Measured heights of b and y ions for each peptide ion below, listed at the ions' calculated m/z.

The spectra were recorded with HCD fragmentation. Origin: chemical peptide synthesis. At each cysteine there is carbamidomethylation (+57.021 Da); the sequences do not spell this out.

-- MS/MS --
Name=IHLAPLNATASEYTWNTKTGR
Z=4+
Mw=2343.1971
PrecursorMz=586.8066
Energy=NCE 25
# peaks
> 175.119 11 (y1+)
> 232.140 18 (y2+)
> 251.150 160 (b2+)
> 266.666 66 (b5++)
> 281.669 6 (y5++)
> 323.208 32 (b6++)
> 333.188 46 (y3+)
> 338.690 12 (y6++)
> 364.234 88 (b3+)
> 380.229 316 (b7++)
> 415.748 282 (b8++)
> 431.730 45 (y7++)
> 435.271 249 (b4+)
> 448.218 62 (y11+++)
> 461.283 32 (y4+)
> 466.272 102 (b9++)
> 471.897 29 (y12+++)
> 482.254 100 (y8++)
> 501.790 19 (b10++)
> 505.579 54 (y13+++)
> 529.258 23 (y14+++)
> 532.324 109 (b5+)
> 545.306 26 (b11++)
> 562.331 39 (y5+)
> 563.786 354 (y9++)
> 609.828 7 (b12++)
> 628.307 244 (y10++)
> 645.408 227 (b6+)
> 671.823 999 (y11++)
> 676.374 55 (y6+)
> 707.341 864 (y12++)
> 757.865 493 (y13++)
> 759.451 235 (b7+)
> 793.384 175 (y14++)
> 830.488 148 (b8+)
> 850.405 74 (y15++)
> 862.453 54 (y7+)
> 931.536 24 (b9+)
> 963.501 46 (y8+)
> 1126.564 17 (y9+)
> 1342.639 7 (y11+)

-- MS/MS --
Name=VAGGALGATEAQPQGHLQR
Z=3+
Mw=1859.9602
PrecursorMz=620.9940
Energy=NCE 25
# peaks
> 171.113 383 (b2+)
> 175.119 60 (y1+)
> 228.134 83 (b3+)
> 285.156 80 (b4+)
> 303.178 34 (y2+)
> 356.193 157 (b5+)
> 416.262 37 (y3+)
> 418.230 133 (y7++)
> 469.277 122 (b6+)
> 482.260 24 (y8++)
> 517.778 33 (y9++)
> 553.320 44 (y4+)
> 582.299 85 (y10++)
> 632.823 225 (y11++)
> 668.342 181 (y12++)
> 696.853 999 (y13++)
> 738.401 44 (y6+)
> 753.395 501 (y14++)
> 788.913 78 (y15++)
> 817.424 122 (y16++)
> 835.453 379 (y7+)
> 845.935 929 (y17++)
> 881.453 315 (y18++)
> 963.512 33 (y8+)
> 1034.549 57 (y9+)
> 1163.592 27 (y10+)
> 1264.639 24 (y11+)

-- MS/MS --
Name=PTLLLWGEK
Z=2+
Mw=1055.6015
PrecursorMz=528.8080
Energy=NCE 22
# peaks
> 147.113 154 (y1+)
> 199.108 726 (b2+)
> 312.192 198 (b3+)
> 333.177 159 (y3+)
> 425.276 218 (b4+)
> 480.282 59 (y8++)
> 519.256 342 (y4+)
> 538.360 143 (b5+)
> 632.340 321 (y5+)
> 724.439 49 (b6+)
> 745.424 474 (y6+)
> 858.508 999 (y7+)
> 959.556 406 (y8+)

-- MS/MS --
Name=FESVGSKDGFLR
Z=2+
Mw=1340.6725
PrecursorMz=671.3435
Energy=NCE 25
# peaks
> 175.119 73 (y1+)
> 277.118 214 (b2+)
> 364.150 156 (b3+)
> 440.238 78 (y8++)
> 489.772 147 (y9++)
> 492.293 201 (y4+)
> 533.288 999 (y10++)
> 597.809 254 (y11++)
> 607.320 147 (y5+)
> 735.415 100 (y6+)
> 822.447 139 (y7+)
> 850.394 87 (b8+)
> 879.468 567 (y8+)
> 978.537 102 (y9+)
> 1065.569 315 (y10+)
> 1167.568 27 (b11+)
> 1194.611 20 (y11+)

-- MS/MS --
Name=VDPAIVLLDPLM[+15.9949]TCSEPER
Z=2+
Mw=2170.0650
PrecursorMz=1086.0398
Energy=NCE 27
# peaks
> 383.193 312 (b4+)
> 401.214 193 (y3+)
> 496.277 706 (b5+)
> 595.345 554 (b6+)
> 617.289 72 (y5+)
> 618.273 55 (y10++)
> 708.429 555 (b7+)
> 777.320 46 (y6+)
> 821.513 351 (b8+)
> 878.367 70 (y7+)
> 936.540 120 (b9+)
> 978.992 115 (y17++)
> 1025.403 74 (y8+)
> 1235.539 999 (y10+)
> 1350.566 877 (y11+)
> 1463.651 556 (y12+)
> 1576.734 412 (y13+)
> 1675.803 313 (y14+)